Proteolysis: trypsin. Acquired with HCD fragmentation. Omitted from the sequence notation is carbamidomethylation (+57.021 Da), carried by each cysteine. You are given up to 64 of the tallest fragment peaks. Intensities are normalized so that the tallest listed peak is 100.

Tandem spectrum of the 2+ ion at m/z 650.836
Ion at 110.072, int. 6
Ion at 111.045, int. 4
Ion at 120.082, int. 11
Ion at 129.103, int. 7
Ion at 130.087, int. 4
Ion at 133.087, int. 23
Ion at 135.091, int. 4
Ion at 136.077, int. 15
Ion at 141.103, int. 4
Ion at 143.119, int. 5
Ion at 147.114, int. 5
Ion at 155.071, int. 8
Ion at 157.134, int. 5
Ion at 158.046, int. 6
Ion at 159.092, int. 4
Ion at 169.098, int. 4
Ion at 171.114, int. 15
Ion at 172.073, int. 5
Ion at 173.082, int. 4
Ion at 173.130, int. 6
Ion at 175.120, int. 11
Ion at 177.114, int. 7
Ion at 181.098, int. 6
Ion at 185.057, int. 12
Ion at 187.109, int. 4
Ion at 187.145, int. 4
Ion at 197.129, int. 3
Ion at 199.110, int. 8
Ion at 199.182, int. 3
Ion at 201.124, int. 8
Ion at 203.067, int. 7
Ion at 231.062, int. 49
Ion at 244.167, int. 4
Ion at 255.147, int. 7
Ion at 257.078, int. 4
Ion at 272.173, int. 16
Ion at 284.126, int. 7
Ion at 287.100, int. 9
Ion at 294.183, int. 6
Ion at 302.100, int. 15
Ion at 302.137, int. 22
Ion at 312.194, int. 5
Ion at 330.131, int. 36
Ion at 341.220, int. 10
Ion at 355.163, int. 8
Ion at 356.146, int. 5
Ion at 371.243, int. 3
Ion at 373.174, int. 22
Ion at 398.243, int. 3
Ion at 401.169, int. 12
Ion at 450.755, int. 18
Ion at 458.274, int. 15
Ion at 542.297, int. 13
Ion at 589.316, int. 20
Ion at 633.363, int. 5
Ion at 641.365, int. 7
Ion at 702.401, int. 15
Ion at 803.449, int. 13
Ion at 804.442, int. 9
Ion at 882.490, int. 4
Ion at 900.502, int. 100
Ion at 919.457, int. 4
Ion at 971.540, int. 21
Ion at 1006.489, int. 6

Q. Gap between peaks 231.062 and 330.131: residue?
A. The residue mass of valine (V) is 99.068, which matches the gap of 99.069.

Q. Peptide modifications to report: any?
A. Yes, modified as follows: deamidation on N1.

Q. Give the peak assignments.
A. y1 +R (175.120), y2 +P (272.173), y3 +V (371.243), y4 +S (458.274), y5 +M (589.316), y6 +L (702.401), y7 +T (803.449), y8 +P (900.502), y8(2+) (450.755), y9 +A (971.540), b2 +N(+0.98)D (231.062), b3 +V (330.131), b4 +A (401.169), y2-NH3 (255.147), y8-H2O (882.490), a2 (203.067), a3 (302.137), a4 (373.174), AP-CO internal (141.103), VA-CO internal (143.119), AP internal (169.098), VA internal (171.114), PT-H2O internal (181.098), SV internal (187.109), VP internal (197.129), PT internal (199.110), PTL-H2O internal (294.183), PTL internal (312.194)

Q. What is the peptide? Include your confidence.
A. N(+0.98)DVAPTLMSVPR, 99%

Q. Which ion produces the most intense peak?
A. The signal at m/z 900.502 corresponds to y8, namely the last 8 residues (PTLMSVPR), charge 1+.

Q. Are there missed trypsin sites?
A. The peptide contains none.

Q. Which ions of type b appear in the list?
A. b2, b3 and b4.

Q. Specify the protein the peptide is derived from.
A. Cadherin-1 (CDH1, P12830), residues 785 to 796.